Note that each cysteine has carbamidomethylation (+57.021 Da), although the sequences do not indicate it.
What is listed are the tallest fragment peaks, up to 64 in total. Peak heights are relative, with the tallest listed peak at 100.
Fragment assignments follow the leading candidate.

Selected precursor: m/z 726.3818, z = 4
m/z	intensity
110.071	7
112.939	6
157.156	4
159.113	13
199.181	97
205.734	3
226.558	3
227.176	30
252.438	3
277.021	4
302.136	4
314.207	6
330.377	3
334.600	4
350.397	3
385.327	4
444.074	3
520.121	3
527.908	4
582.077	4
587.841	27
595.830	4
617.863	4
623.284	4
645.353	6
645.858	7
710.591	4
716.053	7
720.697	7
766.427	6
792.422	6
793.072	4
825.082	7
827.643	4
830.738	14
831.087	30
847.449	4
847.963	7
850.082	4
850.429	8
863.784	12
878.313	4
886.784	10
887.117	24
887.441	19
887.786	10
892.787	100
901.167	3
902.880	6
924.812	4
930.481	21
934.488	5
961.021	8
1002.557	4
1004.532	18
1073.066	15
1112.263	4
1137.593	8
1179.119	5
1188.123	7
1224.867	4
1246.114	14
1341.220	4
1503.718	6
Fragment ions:
mz,ion
110.071,imm. H
199.181,a2
227.176,b2
302.136,int SVD
314.207,b3
587.841,y10²⁺
645.353,y11²⁺
645.858,y11²⁺+i
792.422,y20³⁺
830.738,y21³⁺
847.449,y14²⁺
863.784,y22³⁺
892.787,y23³⁺
930.481,y24³⁺
961.021,y16²⁺
1004.532,y17²⁺
1073.066,y18²⁺
1137.593,y19²⁺
1179.119,y20-H2O²⁺
1188.123,y20²⁺
Top candidate: LISVDTEHSNIYLQN[+0.9840]GPDRIGRLYK (98%)
PTMs: deamidation on N15
Elemental formula: C128H204N36O41
Explained intensity: 58%
Protein: Ceruloplasmin (CP, P00450)
Residues: 44-68
Species: Homo sapiens
Observed mass: 2901.498 Da

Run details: The sample analysed here came from Homo sapiens. Enzyme used for proteolysis: trypsin. Fragmentation mode: HCD.